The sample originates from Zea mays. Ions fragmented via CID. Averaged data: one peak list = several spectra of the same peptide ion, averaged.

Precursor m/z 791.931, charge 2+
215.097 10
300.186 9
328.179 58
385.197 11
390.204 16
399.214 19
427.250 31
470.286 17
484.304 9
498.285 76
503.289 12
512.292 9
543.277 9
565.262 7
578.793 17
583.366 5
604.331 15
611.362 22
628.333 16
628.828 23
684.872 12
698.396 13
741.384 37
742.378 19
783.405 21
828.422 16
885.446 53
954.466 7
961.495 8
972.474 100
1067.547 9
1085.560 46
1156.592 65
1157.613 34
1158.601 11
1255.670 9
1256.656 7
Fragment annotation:
y(4)+ 390.204
y(5)+ +I 503.289
y(6)+ +T 604.331
y(7)+ +H 741.384
y(8)+ +S 828.422
y(9)+ +G 885.446
y(10)+ +S 972.474
y(11)+ +L 1085.560
y(11)++ 543.277
y(12)+ +A 1156.592
y(12)++ 578.793
y(13)+ +V 1255.670
y(13)++ 628.333
y(14)++ +L 684.872
y(15)++ +D 742.378
b(2)+ +VD 215.097
b(3)+ +L 328.179
b(4)+ +V 427.250
b(5)+ +A 498.285
b(6)+ +L 611.362
b(7)+ +S 698.396
y(10)-H2O+ 954.466
y(11)-H2O+ 1067.547
b(10)-H2O+ 961.495
a(3)+ 300.186
a(5)+ 470.286
a(6)+ 583.366
precursor-NH3++ 783.405
internal DLVA 399.214
y(13)++ iso1 628.828
y(12)+ iso1 1157.613
y(12)+ iso2 1158.601
y(13)+ iso1 1256.656
Peptide: VDLVALSGSHTIGSAR (prob. 99%)
Formula: C67H115N21O23 | Calculated mass: 1581.8475 Da | Bond coverage: 12 of 15